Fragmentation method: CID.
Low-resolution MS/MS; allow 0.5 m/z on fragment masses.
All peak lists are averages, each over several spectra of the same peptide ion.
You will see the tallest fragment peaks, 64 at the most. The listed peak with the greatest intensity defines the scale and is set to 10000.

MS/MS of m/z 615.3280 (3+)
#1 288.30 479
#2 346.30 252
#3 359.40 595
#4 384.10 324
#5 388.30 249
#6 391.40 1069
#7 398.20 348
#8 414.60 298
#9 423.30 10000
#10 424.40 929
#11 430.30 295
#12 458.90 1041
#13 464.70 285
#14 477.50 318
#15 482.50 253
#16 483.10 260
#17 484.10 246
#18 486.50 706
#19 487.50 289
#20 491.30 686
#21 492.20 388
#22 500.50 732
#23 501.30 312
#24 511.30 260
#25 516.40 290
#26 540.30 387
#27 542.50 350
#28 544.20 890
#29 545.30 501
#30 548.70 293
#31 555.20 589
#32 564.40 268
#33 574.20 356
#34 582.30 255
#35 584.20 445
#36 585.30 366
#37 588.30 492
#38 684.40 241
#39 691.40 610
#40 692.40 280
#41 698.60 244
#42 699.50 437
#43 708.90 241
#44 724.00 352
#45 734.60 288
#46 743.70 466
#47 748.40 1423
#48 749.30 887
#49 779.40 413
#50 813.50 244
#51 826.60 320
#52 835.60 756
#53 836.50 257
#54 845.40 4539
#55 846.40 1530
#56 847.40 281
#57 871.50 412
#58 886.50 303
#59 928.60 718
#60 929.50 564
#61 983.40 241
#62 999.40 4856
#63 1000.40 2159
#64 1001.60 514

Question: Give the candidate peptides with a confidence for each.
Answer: KIGVLTSGGDAPGM(ox)NAAIR, confident

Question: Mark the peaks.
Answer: y2 288.30; y3 359.40; y4 430.30; y5 544.20; y6 691.40; y7 748.40; y8 845.40; y8 2+ 423.30; y9 2+ 458.90; b5 511.30; b7 699.50; b9 813.50; b10 928.60; b11 999.40; y6 isotope 692.40; y7 isotope 749.30; y8 isotope 846.40; b11 isotope 1000.40

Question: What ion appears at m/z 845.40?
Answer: The signal at m/z 845.40 is annotated y8: the last 8 residues (PGMNAAIR), charge 1+.

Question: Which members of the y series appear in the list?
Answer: y2, y3, y4, y5, y6, y7, y8 and y9.